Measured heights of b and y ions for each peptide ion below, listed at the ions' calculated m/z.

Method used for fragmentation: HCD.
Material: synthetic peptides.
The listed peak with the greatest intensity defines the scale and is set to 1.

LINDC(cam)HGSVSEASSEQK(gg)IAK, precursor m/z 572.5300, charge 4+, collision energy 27
x 147.113 | height 0.160 | id y1
x 218.150 | height 0.150 | id y2
x 227.175 | height 0.280 | id b2
x 331.234 | height 0.090 | id y3
x 341.218 | height 0.010 | id b3
x 351.219 | height 0.010 | id y5(2+)
x 415.740 | height 0.020 | id y6(2+)
x 459.256 | height 0.090 | id y7(2+)
x 502.772 | height 0.110 | id y8(2+)
x 538.291 | height 0.100 | id y9(2+)
x 542.248 | height 0.020 | id b10(2+)
x 573.372 | height 0.070 | id y4
x 606.769 | height 0.080 | id b11(2+)
x 611.292 | height 0.040 | id y16(3+)
x 642.288 | height 0.040 | id b12(2+)
x 646.328 | height 0.040 | id y11(2+)
x 649.634 | height 0.120 | id y17(3+)
x 652.962 | height 0.020 | id b17(3+)
x 687.648 | height 1.000 | id y18(3+)
x 701.430 | height 0.180 | id y5
x 725.343 | height 0.310 | id y19(3+)
x 767.889 | height 0.040 | id y14(2+)
x 830.473 | height 0.120 | id y6
x 836.418 | height 0.030 | id y15(2+)
x 917.505 | height 0.170 | id y7
x 1004.537 | height 0.150 | id y8
x 1075.574 | height 0.050 | id y9

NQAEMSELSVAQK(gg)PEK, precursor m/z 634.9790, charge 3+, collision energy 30
x 147.113 | height 0.130 | id y1
x 187.108 | height 0.050 | id y3(2+)
x 243.109 | height 0.480 | id b2
x 276.155 | height 0.050 | id y2
x 314.146 | height 0.160 | id b3
x 372.206 | height 0.040 | id y5(2+)
x 373.208 | height 0.570 | id y3
x 407.725 | height 0.120 | id y6(2+)
x 443.188 | height 0.100 | id b4
x 457.259 | height 0.070 | id y7(2+)
x 500.775 | height 0.070 | id y8(2+)
x 557.317 | height 0.060 | id y9(2+)
x 574.229 | height 0.060 | id b5
x 615.346 | height 0.330 | id y4
x 621.838 | height 0.020 | id y10(2+)
x 661.261 | height 0.080 | id b6
x 665.354 | height 0.090 | id y11(2+)
x 730.874 | height 0.120 | id y12(2+)
x 743.405 | height 0.290 | id y5
x 790.304 | height 0.170 | id b7
x 795.396 | height 0.090 | id y13(2+)
x 814.442 | height 1.000 | id y6
x 830.914 | height 0.170 | id y14(2+)
x 913.510 | height 0.330 | id y7
x 990.420 | height 0.040 | id b9
x 1000.542 | height 0.620 | id y8
x 1113.626 | height 0.160 | id y9
x 1242.669 | height 0.030 | id y10
x 1329.701 | height 0.060 | id y11

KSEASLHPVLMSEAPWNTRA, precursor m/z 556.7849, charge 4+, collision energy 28
x 347.204 | height 0.040 | id y3
x 372.693 | height 1.000 | id y6(2+)
x 408.212 | height 0.070 | id y7(2+)
x 461.247 | height 0.270 | id y4
x 475.259 | height 0.060 | id b9(2+)
x 531.801 | height 0.160 | id b10(2+)
x 597.321 | height 0.140 | id b11(2+)
x 616.330 | height 0.010 | id b6
x 640.837 | height 0.100 | id b12(2+)
x 647.326 | height 0.240 | id y5
x 705.358 | height 0.320 | id b13(2+)
x 740.877 | height 0.300 | id b14(2+)
x 744.379 | height 0.410 | id y6
x 753.389 | height 0.070 | id b7
x 815.416 | height 0.030 | id y7
x 949.510 | height 0.020 | id b9
x 1062.594 | height 0.010 | id b10

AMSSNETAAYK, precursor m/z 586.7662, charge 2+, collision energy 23
x 147.113 | height 0.060 | id y1
x 203.085 | height 0.420 | id b2
x 290.117 | height 0.100 | id b3
x 310.176 | height 0.080 | id y2
x 377.149 | height 0.010 | id b4
x 381.213 | height 0.050 | id y3
x 398.695 | height 0.010 | id y7(2+)
x 452.250 | height 0.040 | id y4
x 485.727 | height 0.210 | id y9(2+)
x 551.248 | height 0.150 | id y10(2+)
x 553.298 | height 0.090 | id y5
x 620.234 | height 0.020 | id b6
x 682.341 | height 0.070 | id y6
x 796.384 | height 0.120 | id y7
x 863.356 | height 0.020 | id b9
x 883.416 | height 0.180 | id y8
x 970.448 | height 1.000 | id y9
x 1026.420 | height 0.020 | id b10

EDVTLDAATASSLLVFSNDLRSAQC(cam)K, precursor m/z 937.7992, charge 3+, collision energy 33
x 147.113 | height 0.130 | id y1
x 245.077 | height 1.000 | id b2
x 307.143 | height 0.320 | id y2
x 344.145 | height 0.240 | id b3
x 445.193 | height 0.270 | id b4
x 593.271 | height 0.120 | id y5
x 663.317 | height 0.090 | id y11(2+)
x 749.372 | height 0.170 | id y6
x 769.393 | height 0.130 | id y13(2+)
x 825.935 | height 0.090 | id y14(2+)
x 862.456 | height 0.440 | id y7
x 912.967 | height 0.130 | id y16(2+)
x 948.486 | height 0.180 | id y17(2+)
x 977.483 | height 0.130 | id y8
x 999.010 | height 0.250 | id y18(2+)
x 1034.528 | height 0.240 | id y19(2+)
x 1070.047 | height 0.100 | id y20(2+)
x 1091.526 | height 0.220 | id y9
x 1127.560 | height 0.320 | id y21(2+)
x 1178.558 | height 0.520 | id y10
x 1184.102 | height 0.090 | id y22(2+)
x 1234.626 | height 0.180 | id y23(2+)
x 1325.627 | height 1.000 | id y11
x 1424.695 | height 0.620 | id y12
x 1537.779 | height 0.300 | id y13
x 1650.863 | height 0.110 | id y14
x 1737.895 | height 0.090 | id y15

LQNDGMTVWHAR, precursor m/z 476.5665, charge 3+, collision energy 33
x 175.119 | height 0.240 | id y1
x 192.111 | height 0.050 | id y3(2+)
x 242.150 | height 0.250 | id b2
x 246.156 | height 0.240 | id y2
x 285.151 | height 0.100 | id y4(2+)
x 334.685 | height 0.060 | id y5(2+)
x 356.193 | height 0.010 | id b3
x 383.215 | height 0.500 | id y3
x 385.209 | height 0.130 | id y6(2+)
x 450.729 | height 0.050 | id y7(2+)
x 471.220 | height 0.020 | id b4
x 479.240 | height 0.110 | id y8(2+)
x 528.241 | height 0.030 | id b5
x 536.753 | height 0.070 | id y9(2+)
x 569.294 | height 1.000 | id y4
x 593.775 | height 0.070 | id y10(2+)
x 657.804 | height 0.010 | id y11(2+)
x 659.282 | height 0.010 | id b6
x 668.363 | height 0.350 | id y5
x 769.410 | height 0.560 | id y6
x 900.451 | height 0.090 | id y7
x 957.472 | height 0.170 | id y8
x 1072.499 | height 0.070 | id y9

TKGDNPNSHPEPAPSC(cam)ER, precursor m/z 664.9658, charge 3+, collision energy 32
x 175.119 | height 0.043 | id y1
x 230.150 | height 0.232 | id b2
x 324.642 | height 0.043 | id y5(2+)
x 402.198 | height 0.072 | id b4
x 408.687 | height 0.145 | id y7(2+)
x 476.218 | height 0.072 | id b9(2+)
x 516.241 | height 0.043 | id b5
x 521.735 | height 0.145 | id y9(2+)
x 524.744 | height 0.029 | id b10(2+)
x 589.265 | height 0.246 | id b11(2+)
x 590.264 | height 0.101 | id y10(2+)
x 633.780 | height 0.043 | id y11(2+)
x 648.277 | height 0.217 | id y5
x 673.310 | height 0.029 | id b13(2+)
x 719.314 | height 0.029 | id y6
x 739.328 | height 0.232 | id y13(2+)
x 796.350 | height 0.246 | id y14(2+)
x 814.369 | height 0.029 | id b8
x 816.367 | height 0.710 | id y7
x 853.863 | height 0.072 | id y15(2+)
x 882.374 | height 1.000 | id y16(2+)
x 945.409 | height 0.043 | id y8
x 946.421 | height 0.029 | id y17(2+)
x 951.428 | height 0.232 | id b9
x 1042.462 | height 0.420 | id y9